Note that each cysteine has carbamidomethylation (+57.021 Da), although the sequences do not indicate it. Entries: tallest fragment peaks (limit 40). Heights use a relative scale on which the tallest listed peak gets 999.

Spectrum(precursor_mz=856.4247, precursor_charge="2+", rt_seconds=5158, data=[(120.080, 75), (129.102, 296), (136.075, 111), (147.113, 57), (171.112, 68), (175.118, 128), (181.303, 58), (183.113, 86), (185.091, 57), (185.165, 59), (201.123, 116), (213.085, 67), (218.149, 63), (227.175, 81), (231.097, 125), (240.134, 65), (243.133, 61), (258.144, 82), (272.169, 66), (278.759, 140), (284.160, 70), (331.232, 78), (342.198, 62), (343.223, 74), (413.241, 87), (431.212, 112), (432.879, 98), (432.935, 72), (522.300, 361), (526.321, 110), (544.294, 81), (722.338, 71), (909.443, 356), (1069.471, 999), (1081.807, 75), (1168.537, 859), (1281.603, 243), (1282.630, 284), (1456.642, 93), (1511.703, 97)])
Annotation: 175.118 (y1+ +R) | 522.300 (y4+ +SFL) | 909.443 (y8+) | 1069.471 (y9+ +C) | 1168.537 (y10+ +V) | 1281.603 (y11+ +I) | 1511.703 (y13+ +TE) | 201.123 (b2+ +VT) | 431.212 (b4+ +TE) | 544.294 (b5+ +I) | 183.113 (b2-H2O+) | 284.160 (b3-H2O+) | 213.085 (TE-H2O internal) | 231.097 (TE internal) | 243.133 (EI internal) | 342.198 (EIV internal) | 120.080 (F immonium)
Match: VTTEIVCSQGDSFLR
Reliability: 0.90
Modified residues: only the fixed ones | Share of listed intensity explained: 63% | Cleavages seen: 7 of 14 | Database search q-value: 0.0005 | Neutral mass: 1710.835 Da

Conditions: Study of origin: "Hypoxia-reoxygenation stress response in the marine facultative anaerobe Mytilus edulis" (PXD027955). Sample species: Mytilus edulis. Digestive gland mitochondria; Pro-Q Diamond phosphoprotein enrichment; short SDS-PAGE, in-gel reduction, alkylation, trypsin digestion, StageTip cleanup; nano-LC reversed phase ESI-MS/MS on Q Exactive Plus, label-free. Experimental condition: material: digestive gland mitochondria; extract: phosphoprotein enrichment; treatment: hypoxia-reoxygenation (10 min anoxia, 15 min reoxygenation). Peptides were generated by digestion with trypsin.